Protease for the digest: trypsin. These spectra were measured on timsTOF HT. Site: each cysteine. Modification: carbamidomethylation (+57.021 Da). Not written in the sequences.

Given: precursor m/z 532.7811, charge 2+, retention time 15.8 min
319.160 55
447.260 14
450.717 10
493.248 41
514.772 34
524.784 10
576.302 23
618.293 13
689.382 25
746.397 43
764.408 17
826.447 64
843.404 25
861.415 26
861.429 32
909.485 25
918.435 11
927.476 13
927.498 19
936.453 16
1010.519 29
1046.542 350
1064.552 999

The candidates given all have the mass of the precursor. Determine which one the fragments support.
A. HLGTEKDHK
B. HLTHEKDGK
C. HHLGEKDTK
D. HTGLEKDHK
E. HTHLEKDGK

The answer is E.

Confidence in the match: 0.99
Labelled peaks: y3 +DGK = 319.16, y4 +K = 447.26, y5 +E = 576.30, y6 +L = 689.38, y7 +H = 826.45, y8 +T = 927.50, b5 = 618.29, b6 +K = 746.40, b7 +D = 861.42, b8 +G = 918.44, y8-18 = 909.49, b7-18 = 843.40, b8-18(2+) = 450.72, p = 1064.55